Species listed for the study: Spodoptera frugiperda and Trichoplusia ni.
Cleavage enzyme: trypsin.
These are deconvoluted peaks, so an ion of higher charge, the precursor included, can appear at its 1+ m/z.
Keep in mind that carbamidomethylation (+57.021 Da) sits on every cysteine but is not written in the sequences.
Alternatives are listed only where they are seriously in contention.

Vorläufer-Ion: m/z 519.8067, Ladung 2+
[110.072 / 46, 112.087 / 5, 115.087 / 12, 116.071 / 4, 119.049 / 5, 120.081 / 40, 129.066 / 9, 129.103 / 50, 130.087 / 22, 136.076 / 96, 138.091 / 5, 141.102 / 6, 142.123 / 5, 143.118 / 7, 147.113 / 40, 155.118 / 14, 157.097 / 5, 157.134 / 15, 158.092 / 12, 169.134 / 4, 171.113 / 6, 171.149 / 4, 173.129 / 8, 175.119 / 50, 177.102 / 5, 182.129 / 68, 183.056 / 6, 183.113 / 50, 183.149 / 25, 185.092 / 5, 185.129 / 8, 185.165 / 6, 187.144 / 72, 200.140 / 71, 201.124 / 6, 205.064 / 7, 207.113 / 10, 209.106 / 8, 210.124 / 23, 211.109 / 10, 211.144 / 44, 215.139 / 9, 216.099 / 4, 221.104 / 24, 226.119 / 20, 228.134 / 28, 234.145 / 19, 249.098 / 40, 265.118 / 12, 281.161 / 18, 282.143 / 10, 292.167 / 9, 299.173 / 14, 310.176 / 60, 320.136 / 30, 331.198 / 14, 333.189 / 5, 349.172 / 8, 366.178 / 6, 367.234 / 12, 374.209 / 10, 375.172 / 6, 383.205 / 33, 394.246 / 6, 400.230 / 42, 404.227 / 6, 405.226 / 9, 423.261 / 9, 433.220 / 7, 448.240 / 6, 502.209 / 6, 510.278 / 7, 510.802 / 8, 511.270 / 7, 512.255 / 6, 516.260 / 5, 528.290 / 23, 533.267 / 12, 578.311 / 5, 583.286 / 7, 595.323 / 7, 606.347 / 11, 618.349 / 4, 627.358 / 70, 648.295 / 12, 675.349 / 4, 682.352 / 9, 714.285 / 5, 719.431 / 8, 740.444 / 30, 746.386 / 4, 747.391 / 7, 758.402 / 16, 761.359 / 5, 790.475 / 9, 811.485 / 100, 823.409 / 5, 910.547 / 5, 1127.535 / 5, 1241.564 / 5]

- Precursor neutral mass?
  1037.599 Da, found by subtracting 1.00728 from the m/z and multiplying the difference by 2.

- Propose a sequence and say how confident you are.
  QVAIVQPQR, probability 0.99

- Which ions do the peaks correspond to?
  y1	175.119
y3	400.230
y4	528.290
y5	627.358
y6	740.444
y7	811.485
y8	910.547
b2	228.134
b3	299.173
y1-NH3	158.092
y3-NH3	383.205
y4-H2O	510.278
b2-H2O	210.124
b2-NH3	211.109
b3-H2O	281.161
b3-NH3	282.143
b4-H2O	394.246
a2	200.140
p-H2O^2+	510.802
imm. R-NH3	112.087

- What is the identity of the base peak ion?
  m/z 811.485: y7, the last 7 residues (AIVQPQR), charge 1+.

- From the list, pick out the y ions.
  y1, y3, y4, y5, y6, y7 and y8.

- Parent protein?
  Serine/arginine repetitive matrix protein 2 (LOC118270277, A0A9R0EKP6, Spodoptera frugiperda), residues 166 to 174; it is shared, with other genes numbering 2.